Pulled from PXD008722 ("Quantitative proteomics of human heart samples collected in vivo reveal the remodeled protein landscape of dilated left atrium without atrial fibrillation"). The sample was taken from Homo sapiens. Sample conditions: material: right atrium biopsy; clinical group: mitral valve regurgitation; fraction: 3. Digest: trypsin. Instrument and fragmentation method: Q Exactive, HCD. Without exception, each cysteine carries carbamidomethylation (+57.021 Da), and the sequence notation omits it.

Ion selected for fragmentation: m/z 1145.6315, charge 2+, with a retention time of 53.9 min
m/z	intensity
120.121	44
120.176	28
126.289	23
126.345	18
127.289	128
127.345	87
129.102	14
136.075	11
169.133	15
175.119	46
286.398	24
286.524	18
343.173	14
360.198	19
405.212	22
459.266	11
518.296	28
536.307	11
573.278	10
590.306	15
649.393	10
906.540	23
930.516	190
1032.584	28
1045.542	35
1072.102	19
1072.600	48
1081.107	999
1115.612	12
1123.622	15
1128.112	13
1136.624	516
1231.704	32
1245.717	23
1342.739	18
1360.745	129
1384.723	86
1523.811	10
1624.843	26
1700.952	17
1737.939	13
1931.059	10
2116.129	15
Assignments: 175.119 y1 | 343.173 y3-NH3 | 360.198 y3 | 405.212 b4-H2O | 459.266 y4 | 518.296 b5-H2O | 536.307 b5 | 573.278 y5-NH3 | 590.306 y5 | 649.393 b6 | 906.540 b8 | 930.516 y8 | 1032.584 y18++ | 1045.542 y9 | 1072.102 y19-H2O++ | 1072.600 y19-NH3++ | 1081.107 y19++ | 1136.624 p-H2O++ | 1245.717 b11 | 1342.739 b12-H2O | 1360.745 b12 | 1384.723 y12 | 1624.843 y14-NH3 | 1700.952 b15 | 1737.939 y15-NH3 | 1931.059 b17 | 2116.129 b19
Assignment: EPPVLITRPLEDQLVMVGQR 99%
Molecular formula: C101H172N28O30S
Theoretical neutral mass: 2289.2515 Da
Precursor mass error: -1.3 ppm
Share of listed intensity explained: 83%
Bond coverage: 11 of 19
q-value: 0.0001
Species: Homo sapiens
Observed mass: 2289.248 Da